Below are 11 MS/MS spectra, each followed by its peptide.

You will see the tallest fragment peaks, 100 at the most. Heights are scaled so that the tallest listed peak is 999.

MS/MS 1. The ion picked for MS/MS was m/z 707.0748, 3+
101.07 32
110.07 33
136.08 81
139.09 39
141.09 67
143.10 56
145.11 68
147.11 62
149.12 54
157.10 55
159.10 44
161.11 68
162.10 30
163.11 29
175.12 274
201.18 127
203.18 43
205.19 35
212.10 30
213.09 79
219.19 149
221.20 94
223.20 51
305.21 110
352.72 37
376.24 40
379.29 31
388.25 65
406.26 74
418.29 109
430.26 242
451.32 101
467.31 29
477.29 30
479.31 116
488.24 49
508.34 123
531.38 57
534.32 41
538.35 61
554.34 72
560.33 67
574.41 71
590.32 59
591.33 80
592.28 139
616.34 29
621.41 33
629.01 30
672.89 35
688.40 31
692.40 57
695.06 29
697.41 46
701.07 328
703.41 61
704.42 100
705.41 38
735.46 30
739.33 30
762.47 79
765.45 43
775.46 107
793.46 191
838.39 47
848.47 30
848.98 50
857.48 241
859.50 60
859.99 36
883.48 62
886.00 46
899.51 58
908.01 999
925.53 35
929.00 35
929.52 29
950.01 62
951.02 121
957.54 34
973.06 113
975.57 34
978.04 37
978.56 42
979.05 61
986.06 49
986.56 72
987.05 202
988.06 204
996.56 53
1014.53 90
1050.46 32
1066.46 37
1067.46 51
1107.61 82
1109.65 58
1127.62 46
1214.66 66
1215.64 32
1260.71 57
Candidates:
  (itraq8)-TQGIALSLGDRITSVQR [near certain]
Chemical formula: C83[13C]7H159N28[15N]O29
Precursor mass error: -1.8 ppm
Protein match: Coatomer subunit beta (COPbeta, B7FZV8)
Location: 953-969
Measured neutral mass: 2118.203 Da
Order taken from the database: G3-I4, L8-D10, T13-Q16
Marked peaks: {"y1": 175.12, "y5": 590.32, "y6": 703.41, "y7": 859.50, "y7++": 430.26, "y11++": 616.34, "y12++": 672.89, "y15++": 793.46, "y16++": 857.48, "b1": 406.26, "b2": 534.32, "b4": 704.42, "b5": 775.46, "b7": 975.57, "b10": 1260.71, "b12++": 765.45, "b16++": 973.06, "y9-NH3": 1014.53, "y10-NH3": 1127.62, "y11-NH3": 1214.66, "y16-H2O++": 848.47, "y16-NH3++": 848.98, "p-H2O+++": 701.07, "imm(Q)": 101.07}

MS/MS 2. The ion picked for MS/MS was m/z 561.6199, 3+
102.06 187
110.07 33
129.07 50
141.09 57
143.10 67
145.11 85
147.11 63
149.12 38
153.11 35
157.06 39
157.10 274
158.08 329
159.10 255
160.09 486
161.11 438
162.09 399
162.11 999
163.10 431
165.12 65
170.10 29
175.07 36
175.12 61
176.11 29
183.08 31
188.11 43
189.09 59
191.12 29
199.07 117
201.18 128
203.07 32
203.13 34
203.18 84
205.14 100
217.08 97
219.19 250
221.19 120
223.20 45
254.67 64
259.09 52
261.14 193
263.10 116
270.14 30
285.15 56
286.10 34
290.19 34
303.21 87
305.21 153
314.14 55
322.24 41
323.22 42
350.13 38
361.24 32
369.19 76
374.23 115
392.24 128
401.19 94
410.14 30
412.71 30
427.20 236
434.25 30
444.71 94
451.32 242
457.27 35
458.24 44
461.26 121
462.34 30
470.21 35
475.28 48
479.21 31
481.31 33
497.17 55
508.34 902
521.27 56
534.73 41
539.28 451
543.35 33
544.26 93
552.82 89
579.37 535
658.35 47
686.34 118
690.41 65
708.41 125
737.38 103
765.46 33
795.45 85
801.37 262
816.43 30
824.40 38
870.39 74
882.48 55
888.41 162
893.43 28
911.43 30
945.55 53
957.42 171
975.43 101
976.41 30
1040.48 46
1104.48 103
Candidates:
  (itraq8)-SM(ox)FDSSEAGK(itraq8) [near certain]
Chemical formula: C57[13C]14H115N17[15N]2O25S
Precursor mass error: -3.8 ppm
Protein match: CSC1/OSCA1-like N-terminal transmembrane domain-containing protein (PTTT1_LOCUS23289, A0A8J9SW76)
Location: 300-309
Measured neutral mass: 1681.838 Da
Order taken from the database: none
Marked peaks: {"y1": 451.32, "y2": 508.34, "y2++": 254.67, "y3": 579.37, "y3++": 290.19, "y4": 708.41, "y5": 795.45, "y6": 882.48, "b1": 392.24, "b2": 539.28, "b3": 686.34, "b4": 801.37, "b5": 888.41, "b6": 975.43, "b7": 1104.48, "y4-H2O": 690.41, "b2-CH4SO": 475.28, "b2-H2O": 521.27, "b4-CH4SO": 737.38, "b5-CH4SO": 824.40, "b5-H2O": 870.39, "b6-CH4SO": 911.43, "b6-H2O": 957.42, "b7-CH4SO": 1040.48, "a3": 658.35, "int. FDS": 350.13, "int. M(ox)FDS": 497.17, "imm(E)": 102.06, "cleaved tag": 305.21}

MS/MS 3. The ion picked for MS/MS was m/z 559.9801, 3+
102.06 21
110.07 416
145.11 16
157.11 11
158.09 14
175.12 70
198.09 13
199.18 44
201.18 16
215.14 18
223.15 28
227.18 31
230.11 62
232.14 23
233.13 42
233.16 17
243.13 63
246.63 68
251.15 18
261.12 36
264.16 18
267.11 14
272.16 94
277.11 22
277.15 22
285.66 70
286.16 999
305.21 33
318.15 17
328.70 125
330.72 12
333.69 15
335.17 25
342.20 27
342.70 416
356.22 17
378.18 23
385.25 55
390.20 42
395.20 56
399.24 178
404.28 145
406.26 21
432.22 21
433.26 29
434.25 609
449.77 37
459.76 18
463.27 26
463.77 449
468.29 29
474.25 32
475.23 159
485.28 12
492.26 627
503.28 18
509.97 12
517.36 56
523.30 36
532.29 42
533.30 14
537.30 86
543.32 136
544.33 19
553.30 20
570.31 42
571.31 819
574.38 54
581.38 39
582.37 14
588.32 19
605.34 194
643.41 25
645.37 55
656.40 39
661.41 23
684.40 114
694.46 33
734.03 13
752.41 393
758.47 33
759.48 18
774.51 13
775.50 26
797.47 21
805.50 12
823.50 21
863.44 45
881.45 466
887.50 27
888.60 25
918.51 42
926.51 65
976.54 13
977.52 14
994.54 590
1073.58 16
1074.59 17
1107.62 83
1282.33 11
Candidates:
  (itraq8)-EHILEFLPYGR [near certain]
Chemical formula: C72[13C]7H120N19[15N]O20
Precursor mass error: -0.5 ppm
Protein match: Gamma carbonic anhydrase (PTTT1_LOCUS17455, A0A8J9T3R0)
Location: 172-182
Measured neutral mass: 1676.918 Da
Order taken from the database: none
Marked peaks: {"y1": 175.12, "y2": 232.14, "y3": 395.20, "y4": 492.26, "y4++": 246.63, "y5": 605.34, "y6": 752.41, "y7": 881.45, "y8": 994.54, "y9": 1107.62, "b1": 434.25, "b2": 571.31, "b2++": 286.16, "b3": 684.40, "b3++": 342.70, "b4": 797.47, "b4++": 399.24, "b5": 926.51, "b5++": 463.77, "b6": 1073.58, "b6++": 537.30, "y1-H2O": 157.11, "y1-NH3": 158.09, "y3-NH3": 378.18, "y4-H2O": 474.25, "y4-NH3": 475.23, "y5-NH3": 588.32, "y7-H2O": 863.44, "y7-H2O++": 432.22, "y8-NH3": 977.52, "b2-H2O": 553.30, "b2-H2O++": 277.15, "b3-H2O++": 333.69, "a1": 406.26, "a2": 543.32, "a3": 656.40, "int. IL-CO": 199.18, "int. LE-CO": 215.14, "int. HI-CO": 223.15, "int. IL": 227.18, "int. PY-CO": 233.13, "int. LE": 243.13, "int. HI": 251.15, "int. PY": 261.12, "int. PYG": 318.15, "int. LEF": 390.20, "int. ILEF": 503.28, "imm(E)": 102.06, "imm(H)": 110.07, "b6 isotope": 1074.59}

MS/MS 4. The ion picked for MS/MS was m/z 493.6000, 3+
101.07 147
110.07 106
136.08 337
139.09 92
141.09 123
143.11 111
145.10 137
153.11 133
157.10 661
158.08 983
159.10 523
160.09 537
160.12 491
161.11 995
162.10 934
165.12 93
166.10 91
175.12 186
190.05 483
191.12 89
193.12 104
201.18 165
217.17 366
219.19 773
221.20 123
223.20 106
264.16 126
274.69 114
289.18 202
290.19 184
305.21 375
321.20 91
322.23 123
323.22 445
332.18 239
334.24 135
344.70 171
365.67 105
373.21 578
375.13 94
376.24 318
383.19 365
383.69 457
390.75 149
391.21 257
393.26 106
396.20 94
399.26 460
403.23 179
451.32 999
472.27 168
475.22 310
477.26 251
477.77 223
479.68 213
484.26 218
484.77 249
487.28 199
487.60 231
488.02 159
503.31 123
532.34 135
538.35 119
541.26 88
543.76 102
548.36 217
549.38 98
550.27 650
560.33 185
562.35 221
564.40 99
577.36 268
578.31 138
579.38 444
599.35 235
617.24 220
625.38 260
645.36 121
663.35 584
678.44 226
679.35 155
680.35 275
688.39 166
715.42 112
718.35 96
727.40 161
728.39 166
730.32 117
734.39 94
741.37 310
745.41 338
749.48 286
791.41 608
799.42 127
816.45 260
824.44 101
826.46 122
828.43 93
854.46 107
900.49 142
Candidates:
  (ac)-M(ox)NANQIAVQK(itraq8) [very likely]
Chemical formula: C55[13C]7H107N18[15N]O20S
Precursor mass error: -5.7 ppm
Protein match: Enoyl reductase (ER) domain-containing protein (PHATRDRAFT_41413, B7GE58)
Location: 1-10
Measured neutral mass: 1477.778 Da
Order taken from the database: N2-A3, N4-Q5
Marked peaks: {"y1": 451.32, "y2": 579.38, "y2++": 290.19, "y3": 678.44, "y4": 749.48, "b1": 190.05, "b3": 375.13, "b5": 617.24, "b6": 730.32, "y2-NH3": 562.35, "p-CH4SO+++": 472.27, "p-H2O+++": 487.60, "imm(Q)": 101.07, "cleaved tag": 305.21}

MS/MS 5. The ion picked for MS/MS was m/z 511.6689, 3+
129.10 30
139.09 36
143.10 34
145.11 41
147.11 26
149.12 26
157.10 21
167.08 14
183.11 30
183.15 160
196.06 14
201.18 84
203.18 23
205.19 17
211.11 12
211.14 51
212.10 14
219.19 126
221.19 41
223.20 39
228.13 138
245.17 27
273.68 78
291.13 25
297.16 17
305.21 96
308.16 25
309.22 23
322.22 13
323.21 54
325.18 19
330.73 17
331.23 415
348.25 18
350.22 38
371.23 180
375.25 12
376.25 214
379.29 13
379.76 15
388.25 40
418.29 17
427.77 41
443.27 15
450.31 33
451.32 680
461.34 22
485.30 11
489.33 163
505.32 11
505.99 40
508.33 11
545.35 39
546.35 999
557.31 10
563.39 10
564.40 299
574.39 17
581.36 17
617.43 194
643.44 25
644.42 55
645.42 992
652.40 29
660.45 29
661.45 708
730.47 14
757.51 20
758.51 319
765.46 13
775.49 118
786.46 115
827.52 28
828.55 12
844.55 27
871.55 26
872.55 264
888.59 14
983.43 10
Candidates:
  (itraq8)-ALGVLNPLK(itraq8) [near certain]
Chemical formula: C57[13C]14H125N17[15N]2O17
Precursor mass error: -4.1 ppm
Protein match: glutamine--tRNA ligase (PTTT1_LOCUS32853, A0A8J9X464)
Location: 330-338
Measured neutral mass: 1531.985 Da
Order taken from the database: none
Marked peaks: {"y1": 451.32, "y2": 564.40, "y3": 661.45, "y3++": 331.23, "y4": 775.49, "y4++": 388.25, "y5": 888.59, "b1": 376.25, "b2": 489.33, "b3": 546.35, "b4": 645.42, "b5": 758.51, "b6": 872.55, "y3-H2O": 643.44, "y3-NH3": 644.42, "y5-NH3": 871.55, "a1": 348.25, "a2": 461.34, "a4": 617.43, "a6": 844.55, "p-NH3+++": 505.99, "int. GV-CO": 129.10, "int. GV": 157.10, "int. PL-CO": 183.15, "int. PL": 211.14, "int. NP": 212.10, "int. LN": 228.13, "int. LNP": 325.18, "cleaved tag": 305.21}

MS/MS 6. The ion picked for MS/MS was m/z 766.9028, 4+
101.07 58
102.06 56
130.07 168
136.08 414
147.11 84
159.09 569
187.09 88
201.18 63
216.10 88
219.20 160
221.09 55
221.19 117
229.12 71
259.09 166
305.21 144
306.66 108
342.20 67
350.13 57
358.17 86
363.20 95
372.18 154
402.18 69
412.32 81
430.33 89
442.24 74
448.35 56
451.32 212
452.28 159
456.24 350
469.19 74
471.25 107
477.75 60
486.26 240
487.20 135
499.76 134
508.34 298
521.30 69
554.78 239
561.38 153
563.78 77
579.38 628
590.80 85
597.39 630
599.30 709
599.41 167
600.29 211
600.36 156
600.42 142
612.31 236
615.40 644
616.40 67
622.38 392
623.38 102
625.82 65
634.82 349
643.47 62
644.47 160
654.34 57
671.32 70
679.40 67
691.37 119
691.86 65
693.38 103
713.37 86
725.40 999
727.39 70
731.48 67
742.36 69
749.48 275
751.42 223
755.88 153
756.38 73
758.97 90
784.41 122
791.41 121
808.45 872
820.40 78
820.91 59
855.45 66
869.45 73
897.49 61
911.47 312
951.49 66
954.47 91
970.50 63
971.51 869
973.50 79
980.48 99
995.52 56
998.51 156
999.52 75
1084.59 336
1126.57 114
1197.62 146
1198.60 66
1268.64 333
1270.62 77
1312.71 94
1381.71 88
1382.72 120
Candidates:
  (itraq8)-FC(cam)IWSQAALEELDIIYGENGK(itraq8) [near certain]
Chemical formula: C125[13C]14H214N32[15N]2O41S
Precursor mass error: -0.5 ppm
Measured neutral mass: 3063.582 Da
Order taken from the database: E10-L12, D13-I14
Marked peaks: {"y1": 451.32, "y2": 508.34, "y3": 622.38, "y4": 751.42, "y5": 808.45, "y6": 971.51, "y6++": 486.26, "y7": 1084.59, "y9": 1312.71, "b1": 452.28, "b2": 612.31, "b3": 725.40, "b4": 911.47, "b5": 998.51, "b6": 1126.57, "b8": 1268.64, "b9": 1381.71, "y5-NH3": 791.41, "int. SQ": 216.10, "int. YG": 221.09, "int. LD": 229.12, "int. EE": 259.09, "int. LDI": 342.20, "int. YGE": 350.13, "int. LEE": 372.18, "int. EELD": 487.20, "imm(Q)": 101.07, "imm(E)": 102.06, "imm(Y)": 136.08, "imm(W)": 159.09, "b9 isotope": 1382.72}

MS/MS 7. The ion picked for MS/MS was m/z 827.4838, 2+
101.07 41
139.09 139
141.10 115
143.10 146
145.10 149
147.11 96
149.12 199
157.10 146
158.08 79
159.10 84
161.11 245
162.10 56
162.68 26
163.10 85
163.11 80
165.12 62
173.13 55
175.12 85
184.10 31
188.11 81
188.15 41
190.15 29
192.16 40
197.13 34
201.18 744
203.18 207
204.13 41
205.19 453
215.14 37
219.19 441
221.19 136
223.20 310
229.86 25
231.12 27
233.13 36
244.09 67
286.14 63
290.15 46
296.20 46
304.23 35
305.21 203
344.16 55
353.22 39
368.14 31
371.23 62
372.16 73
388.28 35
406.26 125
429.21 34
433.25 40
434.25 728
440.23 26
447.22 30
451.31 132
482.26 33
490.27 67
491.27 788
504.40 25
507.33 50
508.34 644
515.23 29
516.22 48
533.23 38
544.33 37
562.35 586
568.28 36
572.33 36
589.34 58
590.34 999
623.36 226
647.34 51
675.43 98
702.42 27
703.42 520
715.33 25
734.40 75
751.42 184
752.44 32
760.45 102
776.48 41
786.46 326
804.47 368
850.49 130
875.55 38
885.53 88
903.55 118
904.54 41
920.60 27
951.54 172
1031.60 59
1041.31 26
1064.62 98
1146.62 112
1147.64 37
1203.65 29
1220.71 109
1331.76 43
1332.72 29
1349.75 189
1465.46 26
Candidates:
  (itraq8)-EGVITVQDGK(itraq8) [near certain]
Chemical formula: C58[13C]14H124N18[15N]2O23
Precursor mass error: -1.7 ppm
Protein match: Mitochondria-targeted chaperonin (CPN60_1, B7FQ72)
Location: 196-205
Measured neutral mass: 1652.953 Da
Order taken from the database: none
Marked peaks: {"y1": 451.31, "y2": 508.34, "y3": 623.36, "y4": 751.42, "y5": 850.49, "y6": 951.54, "y7": 1064.62, "y9": 1220.71, "b1": 434.25, "b2": 491.27, "b3": 590.34, "b4": 703.42, "b5": 804.47, "b7": 1031.60, "b8": 1146.62, "b9": 1203.65, "y4-NH3": 734.40, "b3-H2O": 572.33, "b5-H2O": 786.46, "b6-H2O": 885.53, "a1": 406.26, "a3": 562.35, "a4": 675.43, "a5": 776.48, "int. GV": 157.10, "int. IT-H2O": 197.13, "int. IT": 215.14, "int. QD": 244.09, "int. GVIT": 371.23, "imm(Q)": 101.07, "cleaved tag": 305.21}

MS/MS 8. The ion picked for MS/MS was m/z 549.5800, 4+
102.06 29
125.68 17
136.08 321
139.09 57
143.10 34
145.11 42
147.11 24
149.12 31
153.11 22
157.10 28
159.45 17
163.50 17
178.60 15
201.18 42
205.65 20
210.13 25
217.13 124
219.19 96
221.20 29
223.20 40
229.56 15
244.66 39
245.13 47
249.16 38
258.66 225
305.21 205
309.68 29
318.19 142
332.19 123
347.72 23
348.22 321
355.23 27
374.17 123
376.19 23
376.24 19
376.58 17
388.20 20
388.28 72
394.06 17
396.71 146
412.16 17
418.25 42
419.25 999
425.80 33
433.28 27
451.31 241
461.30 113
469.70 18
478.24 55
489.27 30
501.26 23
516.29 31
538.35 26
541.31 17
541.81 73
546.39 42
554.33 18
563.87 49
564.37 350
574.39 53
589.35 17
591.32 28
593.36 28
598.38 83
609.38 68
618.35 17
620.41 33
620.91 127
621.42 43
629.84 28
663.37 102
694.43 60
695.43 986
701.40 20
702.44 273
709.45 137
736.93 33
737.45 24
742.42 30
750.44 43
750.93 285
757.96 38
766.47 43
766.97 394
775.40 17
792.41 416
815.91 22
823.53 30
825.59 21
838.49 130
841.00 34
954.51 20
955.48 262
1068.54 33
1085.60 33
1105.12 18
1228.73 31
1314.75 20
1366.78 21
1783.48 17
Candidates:
  (itraq8)-NPFEYLK(itraq8)PFK(itraq8) [near certain]
Chemical formula: C85[13C]21H163N22[15N]3O24
Precursor mass error: -0.4 ppm
Protein match: Xanthine dehydrogenase (PHATRDRAFT_15968, B7GAV1)
Location: 433-442
Measured neutral mass: 2194.291 Da
Order taken from the database: P2-F3
Marked peaks: {"y1": 451.31, "y2": 598.38, "y3": 695.43, "y3++": 348.22, "y4++": 564.37, "y4+++": 376.58, "y5++": 620.91, "y6++": 702.44, "y7++": 766.97, "b1": 419.25, "b3": 663.37, "b4": 792.41, "b5": 955.48, "b7++": 750.93, "y7-H2O++": 757.96, "b7-NH3++": 742.42, "int. PF-CO": 217.13, "int. PF": 245.13, "int. LK(itraq8)": 546.39, "int. YLK(itraq8)": 709.45, "int. EYLK(itraq8)": 838.49, "imm(E)": 102.06, "imm(Y)": 136.08, "cleaved tag": 305.21}

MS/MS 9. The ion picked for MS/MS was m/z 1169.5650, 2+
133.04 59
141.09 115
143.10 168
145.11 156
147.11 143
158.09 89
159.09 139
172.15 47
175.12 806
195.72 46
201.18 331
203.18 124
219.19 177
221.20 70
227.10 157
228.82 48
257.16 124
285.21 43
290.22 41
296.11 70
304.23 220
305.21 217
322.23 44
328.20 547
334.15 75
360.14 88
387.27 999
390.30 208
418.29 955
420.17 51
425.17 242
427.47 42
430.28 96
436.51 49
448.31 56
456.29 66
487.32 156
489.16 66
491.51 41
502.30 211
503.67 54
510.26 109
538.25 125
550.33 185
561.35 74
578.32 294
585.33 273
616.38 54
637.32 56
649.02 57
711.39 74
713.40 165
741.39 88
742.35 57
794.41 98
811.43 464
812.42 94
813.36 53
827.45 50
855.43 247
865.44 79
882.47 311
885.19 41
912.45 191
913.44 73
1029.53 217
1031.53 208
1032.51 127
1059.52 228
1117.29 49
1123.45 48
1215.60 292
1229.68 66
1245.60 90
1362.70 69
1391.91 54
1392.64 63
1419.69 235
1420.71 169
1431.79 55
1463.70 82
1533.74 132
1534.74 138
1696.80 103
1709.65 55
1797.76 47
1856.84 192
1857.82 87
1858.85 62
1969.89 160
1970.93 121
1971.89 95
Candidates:
  (itraq8)-LC(cam)YNGFWFAPEM(ox)DLVR [near certain]
Chemical formula: C101[13C]7H156N25[15N]O28S2
Precursor mass error: -3.2 ppm
Protein match: Argininosuccinate synthase (PTTT1_LOCUS7083, A0A8J9SPG7)
Location: 322-337
Measured neutral mass: 2337.115 Da
Order taken from the database: F8-A9, P10-M12, L14-V15
Marked peaks: {"y1": 175.12, "y3": 387.27, "y4": 502.30, "y12++": 742.35, "b1": 418.29, "b2": 578.32, "b3": 741.39, "b4": 855.43, "b5": 912.45, "b6": 1059.52, "b7": 1245.60, "b9": 1463.70, "y1-NH3": 158.09, "y2-NH3": 257.16, "y5-CH4SO": 585.33, "y7-CH4SO": 811.43, "y8-CH4SO": 882.47, "y9-CH4SO": 1029.53, "y10-CH4SO": 1215.60, "y12-CH4SO": 1419.69, "y13-CH4SO": 1533.74, "y14-CH4SO": 1696.80, "y15-CH4SO": 1856.84, "a1": 390.30, "a2": 550.33, "a3": 713.40, "a6": 1031.53, "int. PEM(ox)D": 489.16, "imm(C(cam))": 133.04, "imm(W)": 159.09, "cleaved tag": 305.21, "y13-CH4SO isotope": 1534.74}

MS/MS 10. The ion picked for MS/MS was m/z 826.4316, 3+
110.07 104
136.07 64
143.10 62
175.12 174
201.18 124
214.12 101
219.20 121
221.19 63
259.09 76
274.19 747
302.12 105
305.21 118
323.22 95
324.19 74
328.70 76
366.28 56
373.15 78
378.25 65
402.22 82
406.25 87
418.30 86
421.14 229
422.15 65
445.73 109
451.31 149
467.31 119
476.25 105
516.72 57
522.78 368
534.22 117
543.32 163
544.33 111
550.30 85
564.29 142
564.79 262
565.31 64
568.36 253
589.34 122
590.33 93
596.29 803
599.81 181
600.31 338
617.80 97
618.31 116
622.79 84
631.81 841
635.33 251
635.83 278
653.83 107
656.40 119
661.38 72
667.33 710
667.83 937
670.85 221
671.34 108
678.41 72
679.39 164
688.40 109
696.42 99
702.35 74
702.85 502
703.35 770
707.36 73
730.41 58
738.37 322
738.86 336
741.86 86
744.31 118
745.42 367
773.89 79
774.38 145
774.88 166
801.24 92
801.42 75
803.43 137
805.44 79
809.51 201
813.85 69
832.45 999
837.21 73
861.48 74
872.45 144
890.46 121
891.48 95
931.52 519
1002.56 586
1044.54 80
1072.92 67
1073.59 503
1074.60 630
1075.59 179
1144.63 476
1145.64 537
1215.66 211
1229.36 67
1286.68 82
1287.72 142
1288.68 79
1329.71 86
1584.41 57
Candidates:
  (itraq8)-THLM(ox)SPGM(ox)AAAAAVSGVISDVR [near certain]
Chemical formula: C97[13C]7H177N30[15N]O34S2
Precursor mass error: +0.4 ppm
Protein match: 3-isopropylmalate dehydratase (PTTT1_LOCUS3400, A0A8J9RZE3)
Location: 126-147
Measured neutral mass: 2476.273 Da
Order taken from the database: P6-G7, S19-D20
Marked peaks: {"y1": 175.12, "y2": 274.19, "y4": 476.25, "y5": 589.34, "y6": 688.40, "y7": 745.42, "y8": 832.45, "y9": 931.52, "y10": 1002.56, "y11": 1073.59, "y12": 1144.63, "y13": 1215.66, "b1": 406.25, "b2": 543.32, "b3": 656.40, "b3++": 328.70, "b4": 803.43, "b4++": 402.22, "b5": 890.46, "b5++": 445.73, "b7": 1044.54, "b7++": 522.78, "b8++": 596.29, "b9++": 631.81, "b10++": 667.33, "b11++": 702.85, "b12++": 738.37, "b13++": 773.89, "b5-H2O": 872.45, "int. AAA": 214.12, "int. PGM(ox)": 302.12, "int. PGM(ox)A": 373.15, "imm(H)": 110.07, "cleaved tag": 305.21, "b10++ isotope": 667.83, "b11++ isotope": 703.35, "b12++ isotope": 738.86, "y11 isotope": 1074.60, "y12 isotope": 1145.64}

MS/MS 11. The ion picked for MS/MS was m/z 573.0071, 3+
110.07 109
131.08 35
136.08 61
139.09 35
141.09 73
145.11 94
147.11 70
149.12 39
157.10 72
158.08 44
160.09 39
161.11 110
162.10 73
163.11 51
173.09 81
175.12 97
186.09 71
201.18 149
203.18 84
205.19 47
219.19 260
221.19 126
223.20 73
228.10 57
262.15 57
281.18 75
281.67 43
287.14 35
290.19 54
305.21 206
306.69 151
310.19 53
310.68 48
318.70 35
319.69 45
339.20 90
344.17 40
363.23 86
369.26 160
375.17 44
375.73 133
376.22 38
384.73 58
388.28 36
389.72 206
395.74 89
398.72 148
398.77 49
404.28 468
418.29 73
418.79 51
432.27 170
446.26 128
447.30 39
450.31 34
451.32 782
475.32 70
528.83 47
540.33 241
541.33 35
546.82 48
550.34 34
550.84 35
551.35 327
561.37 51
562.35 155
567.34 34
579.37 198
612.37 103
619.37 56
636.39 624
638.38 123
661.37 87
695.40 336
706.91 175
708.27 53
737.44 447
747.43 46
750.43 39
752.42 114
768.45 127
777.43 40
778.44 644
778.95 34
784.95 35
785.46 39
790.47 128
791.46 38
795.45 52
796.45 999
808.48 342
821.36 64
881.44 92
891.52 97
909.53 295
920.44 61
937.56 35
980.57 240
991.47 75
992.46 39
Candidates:
  (itraq8)-VFSGTIATGQK(itraq8) [near certain]
Chemical formula: C63[13C]14H129N19[15N]2O22
Precursor mass error: -2.1 ppm
Protein match: Tr-type G domain-containing protein (PTTT1_LOCUS10886, A0A8J9X1A3)
Location: 307-317
Measured neutral mass: 1715.999 Da
Order taken from the database: none
Marked peaks: {"y1": 451.32, "y2": 579.37, "y2++": 290.19, "y3": 636.39, "y3++": 318.70, "y4": 737.44, "y5": 808.48, "b1": 404.28, "b2": 551.35, "b3": 638.38, "b4": 695.40, "b5": 796.45, "b6": 909.53, "b7": 980.57, "y2-H2O": 561.37, "y2-NH3": 562.35, "y2-NH3++": 281.67, "y3-NH3": 619.37, "y3-NH3++": 310.19, "y5-H2O": 790.47, "y5-NH3": 791.46, "y5-H2O++": 395.74, "b5-H2O": 778.44, "b6-H2O": 891.52, "a5": 768.45, "int. AT": 173.09, "int. GQ": 186.09, "int. TGQ": 287.14, "cleaved tag": 305.21}

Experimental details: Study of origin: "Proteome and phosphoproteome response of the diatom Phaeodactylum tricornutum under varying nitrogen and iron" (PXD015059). Organism(s): Phaeodactylum tricornutum. Proteins were proteolysed with trypsin. Recorded on LTQ Orbitrap Velos.